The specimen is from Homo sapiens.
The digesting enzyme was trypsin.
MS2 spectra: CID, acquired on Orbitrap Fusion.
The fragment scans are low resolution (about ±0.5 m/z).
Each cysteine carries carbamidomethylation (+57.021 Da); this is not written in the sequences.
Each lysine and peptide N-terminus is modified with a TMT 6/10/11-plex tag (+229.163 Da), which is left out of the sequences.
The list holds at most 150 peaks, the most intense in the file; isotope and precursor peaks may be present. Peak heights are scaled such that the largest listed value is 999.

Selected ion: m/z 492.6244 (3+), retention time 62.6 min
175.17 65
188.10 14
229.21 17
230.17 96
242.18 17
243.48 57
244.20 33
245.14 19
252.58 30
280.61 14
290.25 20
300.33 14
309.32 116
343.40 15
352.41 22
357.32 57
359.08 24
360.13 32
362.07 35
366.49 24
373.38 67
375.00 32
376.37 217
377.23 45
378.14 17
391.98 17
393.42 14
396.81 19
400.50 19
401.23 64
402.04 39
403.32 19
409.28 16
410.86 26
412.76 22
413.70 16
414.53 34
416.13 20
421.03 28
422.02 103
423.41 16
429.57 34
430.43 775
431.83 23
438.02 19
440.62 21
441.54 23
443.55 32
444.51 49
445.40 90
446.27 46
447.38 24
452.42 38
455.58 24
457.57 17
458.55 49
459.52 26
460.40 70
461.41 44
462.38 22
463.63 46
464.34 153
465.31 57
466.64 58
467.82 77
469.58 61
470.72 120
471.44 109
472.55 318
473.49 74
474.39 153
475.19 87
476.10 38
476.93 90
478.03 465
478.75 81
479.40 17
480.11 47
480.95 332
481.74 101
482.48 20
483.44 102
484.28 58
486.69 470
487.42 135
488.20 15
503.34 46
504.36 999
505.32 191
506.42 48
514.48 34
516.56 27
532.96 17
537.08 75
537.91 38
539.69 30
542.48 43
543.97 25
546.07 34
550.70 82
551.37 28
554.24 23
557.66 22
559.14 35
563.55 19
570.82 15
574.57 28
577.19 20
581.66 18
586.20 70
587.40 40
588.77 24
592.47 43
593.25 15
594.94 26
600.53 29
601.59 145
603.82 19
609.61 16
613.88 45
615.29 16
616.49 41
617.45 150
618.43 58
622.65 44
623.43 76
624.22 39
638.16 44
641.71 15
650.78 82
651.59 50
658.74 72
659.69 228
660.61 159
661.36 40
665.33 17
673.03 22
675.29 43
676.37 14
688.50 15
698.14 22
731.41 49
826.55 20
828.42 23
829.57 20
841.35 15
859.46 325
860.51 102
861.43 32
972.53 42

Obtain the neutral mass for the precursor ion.
Neutral mass: 1474.851 Da; formula: (m/z − 1.00728) × 3.

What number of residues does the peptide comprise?
The peptide is 9 residues long.

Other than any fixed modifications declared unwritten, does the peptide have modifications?
None.

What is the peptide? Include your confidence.
* TQGTNQIQK - 0.99

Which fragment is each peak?
504.36 y2, 430.43 y5^2 or b6^2, 478.03 b7-18^2, 480.95 y6^2, 859.46 b6 or y5, 376.37 y1, 505.32 y2+i, 617.45 y3, 309.32 b4^2 or y3^2, 230.17 b2^2, 550.70 b8^2, 618.43 y3+i, 731.41 b5, 377.23 y1+i, 972.53 b7

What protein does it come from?
SURP and G-patch domain-containing protein 2 (SUGP2, Q8IX01), residues 265 to 273.

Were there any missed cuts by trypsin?
None.